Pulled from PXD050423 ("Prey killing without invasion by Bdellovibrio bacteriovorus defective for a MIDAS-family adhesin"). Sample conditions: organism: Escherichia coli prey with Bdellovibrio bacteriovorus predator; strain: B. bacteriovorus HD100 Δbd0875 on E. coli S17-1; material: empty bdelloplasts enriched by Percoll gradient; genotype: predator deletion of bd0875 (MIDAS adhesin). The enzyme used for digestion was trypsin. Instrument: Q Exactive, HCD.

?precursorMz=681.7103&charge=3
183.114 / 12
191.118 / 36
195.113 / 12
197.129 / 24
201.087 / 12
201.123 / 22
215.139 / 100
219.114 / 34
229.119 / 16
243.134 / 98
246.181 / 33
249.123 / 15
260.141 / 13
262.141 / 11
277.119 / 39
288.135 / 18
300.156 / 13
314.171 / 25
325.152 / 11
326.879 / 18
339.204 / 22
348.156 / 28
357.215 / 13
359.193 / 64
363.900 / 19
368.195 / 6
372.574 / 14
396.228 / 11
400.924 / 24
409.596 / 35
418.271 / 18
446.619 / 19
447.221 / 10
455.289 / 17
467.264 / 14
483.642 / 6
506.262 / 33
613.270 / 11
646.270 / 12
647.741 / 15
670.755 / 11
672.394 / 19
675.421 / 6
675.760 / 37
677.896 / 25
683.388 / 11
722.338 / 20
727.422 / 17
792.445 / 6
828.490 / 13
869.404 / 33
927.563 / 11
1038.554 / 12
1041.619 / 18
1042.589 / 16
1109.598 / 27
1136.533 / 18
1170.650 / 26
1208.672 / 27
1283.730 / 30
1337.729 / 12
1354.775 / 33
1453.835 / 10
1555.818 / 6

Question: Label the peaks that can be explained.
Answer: 246.181 [y2 +VK], 672.394 [y6], 828.490 [y7 +R], 927.563 [y8 +V], 1170.650 [y10 +EN], 1283.730 [y11 +L], 1354.775 [y12 +A], 677.896 [y12++], 1453.835 [y13 +V], 727.422 [y13++], 243.134 [b2 +LE], 314.171 [b3 +A], 357.215 [y3-H2O], 1337.729 [y12-NH3], 215.139 [a2], 300.156 [int EVA], 348.156 [int EAF], 447.221 [int AFEV]

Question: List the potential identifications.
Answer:
1. LEAFEVALENVRPTVEVK (99%)

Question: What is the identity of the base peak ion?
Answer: It is a2 at m/z 215.139: the first 2 residues (LE), charge 1+, minus CO.

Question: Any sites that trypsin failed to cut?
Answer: No missed sites.

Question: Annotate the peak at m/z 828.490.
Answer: The signal at m/z 828.490 is annotated y7: the last 7 residues (RPTVEVK), charge 1+.